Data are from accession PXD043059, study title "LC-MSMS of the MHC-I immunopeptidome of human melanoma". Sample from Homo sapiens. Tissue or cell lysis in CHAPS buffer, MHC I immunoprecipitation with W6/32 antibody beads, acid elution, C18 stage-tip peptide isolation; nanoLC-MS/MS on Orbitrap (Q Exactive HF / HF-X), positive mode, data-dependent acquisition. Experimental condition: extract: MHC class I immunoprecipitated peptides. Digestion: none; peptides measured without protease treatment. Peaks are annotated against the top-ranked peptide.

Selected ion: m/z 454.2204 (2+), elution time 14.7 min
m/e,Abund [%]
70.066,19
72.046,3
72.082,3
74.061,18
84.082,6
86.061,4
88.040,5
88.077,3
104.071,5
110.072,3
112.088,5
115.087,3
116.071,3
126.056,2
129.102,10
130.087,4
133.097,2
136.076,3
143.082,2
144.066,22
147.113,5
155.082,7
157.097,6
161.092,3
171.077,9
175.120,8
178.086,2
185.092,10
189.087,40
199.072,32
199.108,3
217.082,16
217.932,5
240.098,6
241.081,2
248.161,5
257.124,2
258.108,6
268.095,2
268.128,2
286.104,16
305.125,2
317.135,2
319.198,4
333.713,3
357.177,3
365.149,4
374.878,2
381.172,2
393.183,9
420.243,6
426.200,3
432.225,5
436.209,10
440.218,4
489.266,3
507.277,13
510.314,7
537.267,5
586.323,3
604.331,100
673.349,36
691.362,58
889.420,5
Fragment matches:
70.066,imm(P)
74.061,imm(T)
84.082,imm(K-NH3)
88.040,a1
129.102,y1-H2O
130.087,y1-NH3
147.113,y1
157.097,int(SP-CO)
185.092,int(SP)
189.087,a2
199.072,b2-H2O
217.082,b2
248.161,y2
286.104,b3-H2O
319.198,y3
357.177,int(PSTA)
420.243,y4
489.266,y5-H2O
507.277,y5
586.323,y6-H2O
604.331,y6
673.349,y7-H2O
691.362,y7
Proposed peptide: DTSPSTATK
Match confidence: very strong
Other contenders: n/a
Mods: none
Precursor mass error: -3.5 ppm
Intensity explained: 69%
Backbone bonds with an ion: 7 of 8
From protein: Zinc finger CCHC domain-containing protein 8 (ZCCHC8, Q6NZY4)
Species: Homo sapiens
Residues the ladder does not order: D1-T2